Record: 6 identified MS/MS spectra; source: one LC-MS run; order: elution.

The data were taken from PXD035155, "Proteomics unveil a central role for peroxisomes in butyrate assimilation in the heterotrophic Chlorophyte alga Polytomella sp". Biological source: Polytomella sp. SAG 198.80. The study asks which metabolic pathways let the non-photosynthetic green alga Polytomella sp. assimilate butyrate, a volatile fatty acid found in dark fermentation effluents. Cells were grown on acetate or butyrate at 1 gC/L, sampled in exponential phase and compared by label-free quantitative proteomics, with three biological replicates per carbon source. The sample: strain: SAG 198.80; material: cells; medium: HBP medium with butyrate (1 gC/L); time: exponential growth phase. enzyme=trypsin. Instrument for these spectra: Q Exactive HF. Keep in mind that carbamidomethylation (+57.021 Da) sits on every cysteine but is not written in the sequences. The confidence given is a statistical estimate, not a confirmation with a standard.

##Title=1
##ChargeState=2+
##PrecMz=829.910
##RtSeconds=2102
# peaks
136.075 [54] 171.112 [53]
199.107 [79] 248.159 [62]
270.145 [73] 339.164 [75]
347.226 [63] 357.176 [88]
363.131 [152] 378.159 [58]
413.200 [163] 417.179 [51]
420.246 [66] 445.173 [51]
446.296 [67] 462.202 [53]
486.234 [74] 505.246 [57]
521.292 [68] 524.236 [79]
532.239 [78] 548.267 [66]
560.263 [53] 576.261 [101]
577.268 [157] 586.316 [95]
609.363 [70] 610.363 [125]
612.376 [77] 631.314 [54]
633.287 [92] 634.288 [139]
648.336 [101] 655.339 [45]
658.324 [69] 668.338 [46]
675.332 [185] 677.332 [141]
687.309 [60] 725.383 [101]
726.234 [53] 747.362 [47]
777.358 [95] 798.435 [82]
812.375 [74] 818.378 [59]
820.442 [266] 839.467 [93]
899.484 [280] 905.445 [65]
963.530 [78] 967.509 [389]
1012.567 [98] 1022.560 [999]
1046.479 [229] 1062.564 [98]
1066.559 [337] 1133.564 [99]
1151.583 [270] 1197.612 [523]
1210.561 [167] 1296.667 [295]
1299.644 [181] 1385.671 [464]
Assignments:
y4 420.246
y5 +T 521.292
y8 +GEI 820.442
y9 +F 967.509
y10 +V 1066.559
y11 +M 1197.612
y12 +V 1296.667
b3 +TNM[+15.9949] 363.131
b4 +V 462.202
b4-NH3 445.173
Shortlist:
  TNM[+15.9949]VMVFGEITTTAK 0.99

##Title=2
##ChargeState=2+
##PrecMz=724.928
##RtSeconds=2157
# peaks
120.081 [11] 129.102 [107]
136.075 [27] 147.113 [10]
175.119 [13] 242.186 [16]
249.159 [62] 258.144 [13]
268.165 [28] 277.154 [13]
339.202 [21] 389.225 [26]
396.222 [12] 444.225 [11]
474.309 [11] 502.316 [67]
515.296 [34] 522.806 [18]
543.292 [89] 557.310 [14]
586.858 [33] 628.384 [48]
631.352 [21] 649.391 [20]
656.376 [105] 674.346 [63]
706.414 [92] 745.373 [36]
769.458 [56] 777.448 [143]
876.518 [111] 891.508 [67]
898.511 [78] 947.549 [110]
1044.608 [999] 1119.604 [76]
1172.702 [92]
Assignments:
y1 +K 147.113
y5 649.391
y6 +G 706.414
y7 +A 777.448
y7++ 389.225
y8 +V 876.518
y10 +PA 1044.608
y10++ 522.806
y11 +K 1172.702
y11++ 586.858
b2 +YL 277.154
y1-H2O 129.102
y2-H2O 258.144
a2 249.159
internal LK 242.186
internal PAV 268.165
internal PAVA 339.202
internal PAVAG 396.222
internal PAVAGF 543.292
imm(F) 120.081
imm(Y) 136.075
Shortlist:
  YLKPAVAGFLLEK 0.99

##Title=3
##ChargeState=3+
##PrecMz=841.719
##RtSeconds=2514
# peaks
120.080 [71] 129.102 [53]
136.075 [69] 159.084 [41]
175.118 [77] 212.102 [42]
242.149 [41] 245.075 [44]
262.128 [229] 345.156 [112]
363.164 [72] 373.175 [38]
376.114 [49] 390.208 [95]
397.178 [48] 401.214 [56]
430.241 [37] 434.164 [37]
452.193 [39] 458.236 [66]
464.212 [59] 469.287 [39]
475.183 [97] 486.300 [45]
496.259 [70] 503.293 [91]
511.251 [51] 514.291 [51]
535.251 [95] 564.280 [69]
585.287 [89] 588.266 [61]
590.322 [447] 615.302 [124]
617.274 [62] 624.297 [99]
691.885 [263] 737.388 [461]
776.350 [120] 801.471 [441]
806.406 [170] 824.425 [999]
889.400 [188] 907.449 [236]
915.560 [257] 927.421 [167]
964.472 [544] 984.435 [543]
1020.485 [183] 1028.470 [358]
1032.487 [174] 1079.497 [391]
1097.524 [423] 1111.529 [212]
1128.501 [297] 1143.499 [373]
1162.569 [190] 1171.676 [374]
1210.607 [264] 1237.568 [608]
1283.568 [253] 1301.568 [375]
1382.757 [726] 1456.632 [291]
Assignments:
y1 +R 175.118
y3 +QS 390.208
y4 +L 503.293
y5 +S 590.322
y6 +F 737.388
y7 +S 824.425
y9 +GM[+15.9949] 1028.470
y10 +D 1143.499
y12 +GT 1301.568
b3 +FNT 363.164
y3-NH3 373.175
y7-H2O 806.406
y12-CH4SO 1237.568
y12-H2O 1283.568
b3-H2O 345.156
b4-H2O 458.236
b6-NH3 615.302
imm(F) 120.080
Shortlist:
  FNTIGVSDGISMGTDGM[+15.9949]SFSLQSR 0.90

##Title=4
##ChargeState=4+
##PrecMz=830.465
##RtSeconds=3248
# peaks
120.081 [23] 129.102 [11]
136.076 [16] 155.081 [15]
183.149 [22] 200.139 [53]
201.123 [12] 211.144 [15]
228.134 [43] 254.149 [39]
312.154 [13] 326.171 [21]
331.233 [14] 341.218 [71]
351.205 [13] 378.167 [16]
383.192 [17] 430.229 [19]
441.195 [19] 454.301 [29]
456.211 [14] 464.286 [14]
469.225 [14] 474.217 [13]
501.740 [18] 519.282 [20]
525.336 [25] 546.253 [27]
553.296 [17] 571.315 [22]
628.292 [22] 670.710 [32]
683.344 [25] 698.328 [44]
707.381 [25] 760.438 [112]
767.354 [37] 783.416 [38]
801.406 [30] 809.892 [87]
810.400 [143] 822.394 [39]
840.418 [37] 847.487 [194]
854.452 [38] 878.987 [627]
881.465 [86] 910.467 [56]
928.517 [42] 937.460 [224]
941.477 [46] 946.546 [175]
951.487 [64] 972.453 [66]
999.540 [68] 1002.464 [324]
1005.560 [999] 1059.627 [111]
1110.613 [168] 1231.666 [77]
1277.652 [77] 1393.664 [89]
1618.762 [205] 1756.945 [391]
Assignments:
y3 +ALK 331.233
y9 847.487
y10 +V 946.546
y11 +I 1059.627
y17 1756.945
y17++ 878.987
y18++ +V 928.517
y20++ +PG 1005.560
y20+++ 670.710
y22++ +PL 1110.613
b2 +NI 228.134
b3 +L 341.218
b4 +L 454.301
b5 +A 525.336
y1-H2O 129.102
b9-H2O 881.465
a2 200.139
internal PG 155.081
internal PL-CO 183.149
internal VT 201.123
internal PL 211.144
internal PGV 254.149
internal PVD 312.154
internal PGVP 351.205
internal PVDE 441.195
internal PLPGV 464.286
Shortlist:
  NILLATGSEVTPLPGVPVDEEKIVSSTGALALK 0.90

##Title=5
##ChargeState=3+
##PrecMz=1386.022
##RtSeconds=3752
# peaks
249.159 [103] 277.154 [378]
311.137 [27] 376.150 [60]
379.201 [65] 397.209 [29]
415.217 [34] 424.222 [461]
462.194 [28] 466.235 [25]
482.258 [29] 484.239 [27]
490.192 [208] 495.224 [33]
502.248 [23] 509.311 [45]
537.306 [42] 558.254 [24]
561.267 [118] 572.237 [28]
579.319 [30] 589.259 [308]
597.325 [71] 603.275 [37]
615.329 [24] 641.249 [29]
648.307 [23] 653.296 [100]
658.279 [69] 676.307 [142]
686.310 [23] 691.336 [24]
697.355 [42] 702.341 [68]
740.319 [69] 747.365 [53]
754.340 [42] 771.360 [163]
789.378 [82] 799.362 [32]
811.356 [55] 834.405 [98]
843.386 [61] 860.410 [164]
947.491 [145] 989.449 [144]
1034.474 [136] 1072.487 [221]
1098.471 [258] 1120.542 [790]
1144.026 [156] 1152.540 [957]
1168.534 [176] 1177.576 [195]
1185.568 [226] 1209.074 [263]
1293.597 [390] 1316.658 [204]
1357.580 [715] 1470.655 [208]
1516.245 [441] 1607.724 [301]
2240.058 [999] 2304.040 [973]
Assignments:
y4 495.224
y6 +GT 653.296
y7 +S 740.319
y8 +A 811.356
y11 +GTE 1098.471
y14 +STA 1357.580
y15 +I 1470.655
y16 +H 1607.724
y23 2304.040
y23++ 1152.540
y24++ +I 1209.074
y30++ 1516.245
b2 +LY 277.154
b3 +F 424.222
b4 +L 537.306
y8-CH4SO 747.365
y9-NH3++ 462.194
y11-CH4SO 1034.474
y14-CH4SO 1293.597
y23-CH4SO++ 1120.542
y23-NH3++ 1144.026
a2 249.159
a4 509.311
internal YF 311.137
internal PDY 376.150
internal LAET 415.217
internal PAAEL 482.258
internal PDYN 490.192
internal PDYNV 589.259
Shortlist:
  LYFLPDYNVSLAETIIPAAELSQHISTAGTEASGTSNM[+15.9949]K 0.90

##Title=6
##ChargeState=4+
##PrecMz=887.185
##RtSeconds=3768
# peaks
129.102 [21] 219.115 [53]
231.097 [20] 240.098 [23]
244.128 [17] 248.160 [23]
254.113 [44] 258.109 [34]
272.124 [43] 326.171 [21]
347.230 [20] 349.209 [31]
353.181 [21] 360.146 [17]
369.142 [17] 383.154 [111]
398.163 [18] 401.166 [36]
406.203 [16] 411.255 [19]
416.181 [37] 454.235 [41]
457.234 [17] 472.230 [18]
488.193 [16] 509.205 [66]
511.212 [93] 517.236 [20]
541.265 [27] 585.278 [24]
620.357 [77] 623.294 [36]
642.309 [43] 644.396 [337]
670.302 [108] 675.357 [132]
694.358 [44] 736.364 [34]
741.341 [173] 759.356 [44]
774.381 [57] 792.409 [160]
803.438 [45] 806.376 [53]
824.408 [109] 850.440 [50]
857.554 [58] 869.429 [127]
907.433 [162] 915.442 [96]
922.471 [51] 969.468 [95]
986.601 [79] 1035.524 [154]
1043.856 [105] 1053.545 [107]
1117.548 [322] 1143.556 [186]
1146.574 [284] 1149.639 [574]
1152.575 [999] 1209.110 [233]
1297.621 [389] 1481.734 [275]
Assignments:
y2 +TK 248.160
y3 +T 349.209
y6 +GTI 620.357
y8 +GD 792.409
y9 +D 907.433
y10 +K 1035.524
y12 +FD 1297.621
y14 +AL 1481.734
y16++ +AF 850.440
y21++ 1152.575
y22++ +I 1209.110
b3 +[+42.0106]-AGT 272.124
b4 +E 401.166
b6 +QL 642.309
y1-H2O 129.102
y21-H2O++ 1143.556
b3-H2O 254.113
b4-H2O 383.154
b5-H2O 511.212
b16-NH3++ 915.442
a3 244.128
internal TE 231.097
internal EQ-H2O 240.098
internal EQ 258.109
Shortlist:
  [+42.0106]-AGTEQLTEEQIAEFKEAFALFDKDGDGTITTK 0.90